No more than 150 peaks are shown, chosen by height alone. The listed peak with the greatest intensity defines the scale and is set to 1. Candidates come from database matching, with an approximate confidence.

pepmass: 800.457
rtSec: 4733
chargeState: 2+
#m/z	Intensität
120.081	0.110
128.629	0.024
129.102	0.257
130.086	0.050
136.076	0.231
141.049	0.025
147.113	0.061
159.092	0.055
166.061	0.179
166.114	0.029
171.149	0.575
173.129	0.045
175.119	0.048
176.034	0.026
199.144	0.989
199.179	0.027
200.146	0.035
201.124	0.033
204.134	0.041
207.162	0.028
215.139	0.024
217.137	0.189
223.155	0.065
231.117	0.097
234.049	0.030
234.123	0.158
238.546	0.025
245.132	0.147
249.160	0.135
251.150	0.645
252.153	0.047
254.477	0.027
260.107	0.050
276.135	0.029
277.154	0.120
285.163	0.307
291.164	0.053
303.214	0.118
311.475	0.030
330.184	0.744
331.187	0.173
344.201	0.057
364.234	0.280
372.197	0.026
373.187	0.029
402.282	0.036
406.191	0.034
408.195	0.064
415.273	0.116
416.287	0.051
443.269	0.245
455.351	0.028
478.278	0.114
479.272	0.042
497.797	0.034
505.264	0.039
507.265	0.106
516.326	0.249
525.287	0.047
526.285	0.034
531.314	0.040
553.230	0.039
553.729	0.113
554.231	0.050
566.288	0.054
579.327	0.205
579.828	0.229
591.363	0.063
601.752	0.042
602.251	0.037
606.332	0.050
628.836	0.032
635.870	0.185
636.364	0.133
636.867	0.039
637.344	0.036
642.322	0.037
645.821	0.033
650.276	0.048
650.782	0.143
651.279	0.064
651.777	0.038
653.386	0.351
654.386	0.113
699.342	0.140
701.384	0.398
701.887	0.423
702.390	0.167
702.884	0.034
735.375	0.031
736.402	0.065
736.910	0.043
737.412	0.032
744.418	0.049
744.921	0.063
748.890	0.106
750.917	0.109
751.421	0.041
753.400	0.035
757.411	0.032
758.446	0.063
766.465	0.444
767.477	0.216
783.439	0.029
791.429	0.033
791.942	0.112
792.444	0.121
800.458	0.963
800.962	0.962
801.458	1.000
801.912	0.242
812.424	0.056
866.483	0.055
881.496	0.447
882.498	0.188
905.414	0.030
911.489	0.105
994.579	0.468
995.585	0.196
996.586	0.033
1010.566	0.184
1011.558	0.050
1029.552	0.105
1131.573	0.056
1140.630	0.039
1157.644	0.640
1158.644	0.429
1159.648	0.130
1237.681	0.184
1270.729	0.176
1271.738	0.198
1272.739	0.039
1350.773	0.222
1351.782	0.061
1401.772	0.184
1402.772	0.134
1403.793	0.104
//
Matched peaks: 147.113 y1 +K, 303.214 y2 +R, 402.282 y3 +V, 516.326 y4 +N, 653.386 y5 +H, 766.465 y6 +L, 881.496 y7 +D, 994.579 y8 +L, 497.797 y8++, 1157.644 y9 +Y, 579.327 y9++, 1270.729 y10 +L, 635.870 y10++, 1401.772 y11 +M, 701.384 y11++, 750.917 y12++ +V, 199.144 b2 +VV, 330.184 b3 +M, 443.269 b4 +L, 606.332 b5 +Y, 129.102 y1-H2O, 130.086 y1-NH3, 1140.630 y9-NH3, 171.149 a2, 415.273 a4, 791.942 p-NH3++, 800.458 p++, 217.137 internal-ML-CO, 223.155 internal-LH-CO, 231.117 internal-VM, 245.132 internal-ML, 249.160 internal-LY-CO, 251.150 internal-LH, 277.154 internal-LY, 344.201 internal-VML, 408.195 internal-MLY, 505.264 internal-LYLD, 507.265 internal-VMLY, 136.076 immonium Y, 200.146 b2 iso1, 252.153 internal-LH iso1, 331.187 b3 iso1, 579.828 y9++ iso1, 654.386 y5 iso1, 701.887 y11++ iso1, 702.390 y11++ iso2, 751.421 y12++ iso1, 792.444 p-NH3++ iso1, 800.962 p++ iso1, 801.458 p++ iso2, 882.498 y7 iso1, 995.585 y8 iso1, 996.586 y8 iso2, 1158.644 y9 iso1, 1159.648 y9 iso2, 1271.738 y10 iso1, 1272.739 y10 iso2, 1402.772 y11 iso1
Candidate peptides:
1. VVMLYLDLHNVRK, 0.99
Mods: none; Backbone bonds with an ion: 12 of 12; Protein match: Aspartate--tRNA ligase, cytoplasmic (NEMVEDRAFT_v1g205625, A7S265); Residues: 481-493; Protein's organism: Nematostella vectensis; Residues whose order the peaks leave open: none

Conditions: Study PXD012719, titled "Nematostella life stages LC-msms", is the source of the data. Taxonomy: Nematostella vectensis. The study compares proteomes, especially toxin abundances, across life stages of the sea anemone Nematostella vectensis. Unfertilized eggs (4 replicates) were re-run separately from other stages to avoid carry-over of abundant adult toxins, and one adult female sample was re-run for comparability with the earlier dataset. Digestion was done with trypsin. Spectra from Q Exactive, fragmentation method HCD.